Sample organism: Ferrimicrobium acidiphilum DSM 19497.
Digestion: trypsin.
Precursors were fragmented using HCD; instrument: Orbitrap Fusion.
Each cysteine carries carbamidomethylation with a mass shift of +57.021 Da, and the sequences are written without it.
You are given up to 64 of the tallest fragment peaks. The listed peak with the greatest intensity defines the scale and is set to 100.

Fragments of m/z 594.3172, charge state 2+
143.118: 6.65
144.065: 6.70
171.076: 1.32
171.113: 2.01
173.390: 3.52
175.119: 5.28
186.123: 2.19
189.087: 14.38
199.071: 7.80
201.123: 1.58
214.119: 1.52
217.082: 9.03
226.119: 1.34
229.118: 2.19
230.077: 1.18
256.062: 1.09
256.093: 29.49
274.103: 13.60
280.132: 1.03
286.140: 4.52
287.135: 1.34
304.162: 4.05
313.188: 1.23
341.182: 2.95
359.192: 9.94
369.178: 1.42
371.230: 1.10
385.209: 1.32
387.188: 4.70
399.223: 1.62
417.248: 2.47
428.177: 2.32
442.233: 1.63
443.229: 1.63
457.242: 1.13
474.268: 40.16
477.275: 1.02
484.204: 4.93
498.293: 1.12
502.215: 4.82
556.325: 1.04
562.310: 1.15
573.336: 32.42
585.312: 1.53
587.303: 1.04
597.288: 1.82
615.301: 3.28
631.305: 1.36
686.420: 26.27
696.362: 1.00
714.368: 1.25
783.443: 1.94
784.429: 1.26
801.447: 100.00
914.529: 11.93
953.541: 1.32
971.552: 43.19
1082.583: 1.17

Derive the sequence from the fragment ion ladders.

Precursor m/z 594.3172 at 2+ works out to 1186.620 Da neutral mass.

With water plus a proton (19.018) as the starting point, the y ladder from the C-terminus reads:
y1 175.119: +156.101 = R
y2 304.162: +129.043 = E
y3 417.248: +113.086 = L/I
y4 474.268: +57.020 = G
y5 573.336: +99.068 = V
y6 686.420: +113.084 = L/I
y7 801.447: +115.027 = D
y8 914.529: +113.082 = L/I
y9 971.552: +57.023 = G
Remaining mass between the last y ion and MH+: 216.08 = a gap (could be D + T, or E + S, in either order)

b series, reading in from the N-terminus, initial value a proton (1.007):
b2 217.082: +216.075 = a gap (could be D + T, or E + S, in either order)
b3 274.103: +57.021 = G
b4 387.188: +113.085 = L/I
b5 502.215: +115.027 = D
b6 615.301: +113.086 = L/I
b7 714.368: +99.067 = V

Combined: {216.075}GLDLVGLER. These steps give only the mass of each gap. Leu and Ile weigh the same, so both are written L.

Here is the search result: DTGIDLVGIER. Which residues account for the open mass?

216.075 Da is DT, whose residues add up to 216.075.
Whole peptide: calculated 1186.619 Da, measured 1186.620.

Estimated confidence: almost certain
Fragment matches: 801.447: y7, 971.552: y9, 474.268: y4, 573.336: y5, 256.093: b3-H2O, 686.420: y6, 189.087: a2, 274.103: b3, 914.529: y8, 359.192: a4, 217.082: b2, 199.071: b2-H2O, 143.118: internal GI-CO, 175.119: y1, 484.204: b5-H2O, 502.215: b5, 387.188: b4, 286.140: internal GID, 304.162: y2, 615.301: b6, 417.248: y3, 229.118: internal ID, 171.113: internal GI, 783.443: y7-H2O, 597.288: b6-H2O, 399.223: internal GIDL, 201.123: internal ID-CO, 585.312: precursor-H2O^2, 369.178: b4-H2O, 287.135: y2-NH3, 953.541: y9-H2O, 385.209: internal DLVG, 714.368: b7, 457.242: y4-NH3, 587.303: a6, 477.275: y9-H2O^2, 696.362: b7-H2O